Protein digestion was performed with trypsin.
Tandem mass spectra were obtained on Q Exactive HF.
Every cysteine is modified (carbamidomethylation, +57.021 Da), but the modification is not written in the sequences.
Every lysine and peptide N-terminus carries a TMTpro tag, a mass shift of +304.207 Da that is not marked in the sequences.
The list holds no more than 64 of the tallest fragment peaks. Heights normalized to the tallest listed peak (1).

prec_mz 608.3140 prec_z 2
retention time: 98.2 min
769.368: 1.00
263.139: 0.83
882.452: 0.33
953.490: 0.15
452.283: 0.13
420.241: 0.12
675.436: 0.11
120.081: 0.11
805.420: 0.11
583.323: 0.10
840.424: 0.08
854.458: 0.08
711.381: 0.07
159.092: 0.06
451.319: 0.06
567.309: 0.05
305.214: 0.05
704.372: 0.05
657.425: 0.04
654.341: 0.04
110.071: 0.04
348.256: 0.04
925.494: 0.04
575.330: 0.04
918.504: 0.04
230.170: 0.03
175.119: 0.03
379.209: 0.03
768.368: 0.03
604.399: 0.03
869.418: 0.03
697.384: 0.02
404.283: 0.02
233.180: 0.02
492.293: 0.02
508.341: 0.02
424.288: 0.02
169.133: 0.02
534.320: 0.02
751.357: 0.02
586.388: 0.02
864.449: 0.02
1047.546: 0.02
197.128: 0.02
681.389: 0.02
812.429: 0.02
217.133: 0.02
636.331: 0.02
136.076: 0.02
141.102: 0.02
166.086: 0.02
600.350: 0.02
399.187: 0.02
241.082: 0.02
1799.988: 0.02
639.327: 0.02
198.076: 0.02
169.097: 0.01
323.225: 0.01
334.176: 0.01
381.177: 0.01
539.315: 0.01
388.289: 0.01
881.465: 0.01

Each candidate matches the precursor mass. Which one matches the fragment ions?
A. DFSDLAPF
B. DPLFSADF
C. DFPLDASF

Result: A, DFSDLAPF.

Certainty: firm
Peak annotations: {"y1 +F": 166.086, "y2 +P": 263.139, "y3 +A": 334.176, "b1 +D": 420.241, "b2 +F": 567.309, "b3 +S": 654.341, "b4 +D": 769.368, "b5 +L": 882.452, "b6 +A": 953.490, "b3-H2O": 636.331, "b4-H2O": 751.357, "b5-H2O": 864.449, "a2": 539.315, "a5": 854.458, "a6": 925.494, "int. AP-CO": 141.102, "int. AP": 169.097, "imm(F)": 120.081, "intact tag": 305.214}